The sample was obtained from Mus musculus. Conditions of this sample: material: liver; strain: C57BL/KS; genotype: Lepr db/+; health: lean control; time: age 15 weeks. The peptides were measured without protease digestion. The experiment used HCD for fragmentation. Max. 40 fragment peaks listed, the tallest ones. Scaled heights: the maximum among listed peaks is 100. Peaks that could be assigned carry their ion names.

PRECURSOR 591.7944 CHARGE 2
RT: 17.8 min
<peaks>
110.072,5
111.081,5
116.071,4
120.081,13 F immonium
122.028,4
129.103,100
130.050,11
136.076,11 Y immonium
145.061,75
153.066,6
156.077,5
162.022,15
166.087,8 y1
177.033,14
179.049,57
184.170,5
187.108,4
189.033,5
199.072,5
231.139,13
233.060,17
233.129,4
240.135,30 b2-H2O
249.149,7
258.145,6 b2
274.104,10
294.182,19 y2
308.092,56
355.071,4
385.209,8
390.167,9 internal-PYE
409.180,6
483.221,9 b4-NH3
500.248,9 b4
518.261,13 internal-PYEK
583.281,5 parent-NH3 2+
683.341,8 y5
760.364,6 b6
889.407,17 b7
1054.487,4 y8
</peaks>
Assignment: KEQNPYEKF
Match confidence: confident
PTMs: none | Monoisotopic mass: 1181.5717 Da | Precursor mass error: +2.2 ppm | Explained intensity: 27% | Neutral mass: 1181.574 Da